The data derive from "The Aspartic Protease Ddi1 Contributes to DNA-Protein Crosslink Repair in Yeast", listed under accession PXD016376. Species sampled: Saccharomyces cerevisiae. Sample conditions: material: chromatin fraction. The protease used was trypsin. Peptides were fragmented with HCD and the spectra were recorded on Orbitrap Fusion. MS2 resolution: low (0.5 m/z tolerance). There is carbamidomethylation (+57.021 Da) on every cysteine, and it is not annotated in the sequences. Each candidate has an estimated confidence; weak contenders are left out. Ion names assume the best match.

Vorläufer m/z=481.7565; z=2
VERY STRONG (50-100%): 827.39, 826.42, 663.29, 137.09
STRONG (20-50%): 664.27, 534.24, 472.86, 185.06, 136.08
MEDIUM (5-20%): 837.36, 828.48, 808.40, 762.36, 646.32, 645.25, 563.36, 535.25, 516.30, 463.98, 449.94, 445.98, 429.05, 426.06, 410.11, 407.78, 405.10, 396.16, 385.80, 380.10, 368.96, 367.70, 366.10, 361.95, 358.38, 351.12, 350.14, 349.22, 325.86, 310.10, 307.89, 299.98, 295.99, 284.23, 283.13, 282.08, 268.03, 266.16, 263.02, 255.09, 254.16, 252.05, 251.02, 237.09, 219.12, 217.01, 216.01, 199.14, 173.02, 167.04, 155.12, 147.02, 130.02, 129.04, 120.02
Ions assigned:
185.06 y1 +R(+10.01)
284.23 y2 +V
534.24 y4 +SY
663.29 y5 +E
826.42 y6 +Y
167.04 y1-18
266.16 y2-18
645.25 y5-18
808.40 y6-18
282.08 b2-18
472.86 p-18^2+
136.08 imm(Y)
535.25 y4 iso1
664.27 y5 iso1
827.39 y6 iso1
Peptide: K(+8.01)YESYVR(+10.01)
Probability correct: 99%
Modifications: a heavy SILAC label on K1 and a heavy SILAC label on R7 | Molecular formula: C31[13C]12H65N5[15N]6O13 | Theoretical neutral mass: 961.4988 Da | Precursor error: -0.4 ppm | Matched intensity: 49% | Backbone bonds with an ion: 5 of 6 | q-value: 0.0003 | Organism: Saccharomyces cerevisiae | Order taken from the database: S4-Y5